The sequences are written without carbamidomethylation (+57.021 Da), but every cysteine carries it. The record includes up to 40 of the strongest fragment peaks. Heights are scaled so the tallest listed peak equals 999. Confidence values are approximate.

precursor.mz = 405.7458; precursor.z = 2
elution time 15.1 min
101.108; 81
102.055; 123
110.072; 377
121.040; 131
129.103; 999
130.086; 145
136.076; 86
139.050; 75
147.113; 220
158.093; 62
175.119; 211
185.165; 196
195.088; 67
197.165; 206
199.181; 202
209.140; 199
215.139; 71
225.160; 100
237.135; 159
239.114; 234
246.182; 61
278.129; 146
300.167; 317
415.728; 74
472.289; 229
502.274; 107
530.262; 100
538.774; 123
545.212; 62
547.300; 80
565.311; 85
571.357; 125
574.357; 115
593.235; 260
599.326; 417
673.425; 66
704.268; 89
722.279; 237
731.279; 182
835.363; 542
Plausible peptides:
1. HVAGSIVK, probability 0.98
Molecular formula: C36H63N11O10
Bond coverage: 4 of 7
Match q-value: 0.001
From protein: Ribonuclease P protein component (rnpA, P9WGZ3)
Residues: 66-73
Neutral mass: 809.477 Da
Residues whose order the peaks leave open: A3-I6
Labelled peaks: y1 147.113; y2 246.182; y6 574.357; y7 673.425; b2 237.135; b6 565.311; y1-H2O 129.103; y1-NH3 130.086; y4-NH3^2 215.139; b6-H2O 547.300; a2 209.140; immonium K 101.108; immonium H 110.072

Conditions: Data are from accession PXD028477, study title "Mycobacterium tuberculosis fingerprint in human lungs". The study's record names Homo sapiens and Mycobacterium tuberculosis H37Rv. Proteins were cut into peptides with trypsin. Instrument of acquisition: Q Exactive HF-X.